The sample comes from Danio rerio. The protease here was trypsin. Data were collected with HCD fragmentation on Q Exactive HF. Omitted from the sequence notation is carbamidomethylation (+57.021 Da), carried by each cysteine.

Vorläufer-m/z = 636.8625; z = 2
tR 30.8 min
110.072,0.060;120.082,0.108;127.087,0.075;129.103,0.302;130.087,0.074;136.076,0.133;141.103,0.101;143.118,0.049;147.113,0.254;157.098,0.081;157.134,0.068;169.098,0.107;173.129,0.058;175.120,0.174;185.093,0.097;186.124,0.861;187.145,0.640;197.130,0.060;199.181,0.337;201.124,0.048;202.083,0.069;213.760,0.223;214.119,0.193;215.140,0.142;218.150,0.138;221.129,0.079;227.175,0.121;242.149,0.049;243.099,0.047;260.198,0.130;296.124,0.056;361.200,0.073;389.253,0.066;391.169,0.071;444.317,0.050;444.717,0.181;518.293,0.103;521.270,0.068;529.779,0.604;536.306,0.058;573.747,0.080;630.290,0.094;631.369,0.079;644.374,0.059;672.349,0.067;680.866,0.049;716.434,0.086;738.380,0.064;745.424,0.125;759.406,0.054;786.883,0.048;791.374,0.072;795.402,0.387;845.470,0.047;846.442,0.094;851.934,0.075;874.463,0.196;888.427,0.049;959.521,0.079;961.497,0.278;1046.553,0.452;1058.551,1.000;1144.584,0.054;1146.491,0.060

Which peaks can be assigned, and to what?
y1-H2O 129.103, y1-NH3 130.087, y1 147.113, a2 199.181, b2 227.175, y2 260.198, y4 444.317, y7 716.434, y8 845.470, y9 959.521, y10 1046.553

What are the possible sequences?
ILSNEGNTALLK
How sure: near certain, 99%

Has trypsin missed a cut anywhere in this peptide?
No.